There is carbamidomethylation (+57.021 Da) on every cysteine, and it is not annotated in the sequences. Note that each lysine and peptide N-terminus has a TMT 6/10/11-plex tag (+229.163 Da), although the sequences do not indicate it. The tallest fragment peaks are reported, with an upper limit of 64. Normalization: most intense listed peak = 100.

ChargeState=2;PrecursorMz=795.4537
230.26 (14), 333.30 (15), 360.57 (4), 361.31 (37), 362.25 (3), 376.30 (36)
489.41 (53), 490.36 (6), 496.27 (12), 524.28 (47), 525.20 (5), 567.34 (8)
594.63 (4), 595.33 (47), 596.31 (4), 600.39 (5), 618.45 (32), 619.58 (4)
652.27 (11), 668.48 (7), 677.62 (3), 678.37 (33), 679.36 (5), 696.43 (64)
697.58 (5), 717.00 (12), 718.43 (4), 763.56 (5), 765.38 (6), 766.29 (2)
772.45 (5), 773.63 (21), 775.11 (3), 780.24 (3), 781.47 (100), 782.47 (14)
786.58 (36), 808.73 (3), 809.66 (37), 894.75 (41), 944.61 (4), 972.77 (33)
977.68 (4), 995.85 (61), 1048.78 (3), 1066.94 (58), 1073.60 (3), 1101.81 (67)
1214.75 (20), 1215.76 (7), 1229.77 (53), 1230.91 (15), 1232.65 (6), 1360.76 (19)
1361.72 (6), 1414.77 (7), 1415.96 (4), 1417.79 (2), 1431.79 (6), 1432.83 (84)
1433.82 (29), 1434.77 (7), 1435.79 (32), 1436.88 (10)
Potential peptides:
1) MYATIYELK (prob. 0.99)
Calculated mass: 1588.8940 Da; Error: -0.8 ppm; Bond coverage: 8 of 8; Precursor neutral mass: 1588.893 Da; Stretches of unproven order: none
Fragment ions:
- y4, 781.47
- b7, 1101.81
- b4, 696.43
- y6, 995.85
- y7, 1066.94
- y8, 1229.77
- y2, 489.41
- b3, 595.33
- b2, 524.28
- y5, 894.75
- b1, 361.31
- b5, 809.66
- precursor-H2O++, 786.58
- y1, 376.30
- b4-H2O, 678.37
- b6, 972.77
- y3, 618.45
- b8, 1214.75
- a1, 333.30
- y8 iso1, 1230.91
- y4 iso1, 782.47
- a2, 496.27
- a3, 567.34
- b8 iso1, 1215.76
- a4, 668.48
- y2 iso1, 490.36
- y4-H2O, 763.56
- b2 iso1, 525.20
- y3-H2O, 600.39
- b4-H2O iso1, 679.36
- b4 iso1, 697.58
- b3 iso1, 596.31
- a6, 944.61
- y3 iso1, 619.58
- y6-H2O, 977.68
- a7, 1073.60
- y7-H2O, 1048.78
- b1 iso1, 362.25

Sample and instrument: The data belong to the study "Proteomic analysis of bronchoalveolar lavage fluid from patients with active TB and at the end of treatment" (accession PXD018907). organism=Homo sapiens. Conditions of this sample: material: bronchoalveolar lavage fluid supernatant; mixed groups: active TB pretreatment and end of treatment in one TMT set; extract: albumin and IgG depleted, C18 StageTip fractionated peptides; fraction: fraction 6. Digestion protease: trypsin. Instrument: Orbitrap Fusion Lumos, CID. MS2 resolution: low (0.5 m/z tolerance).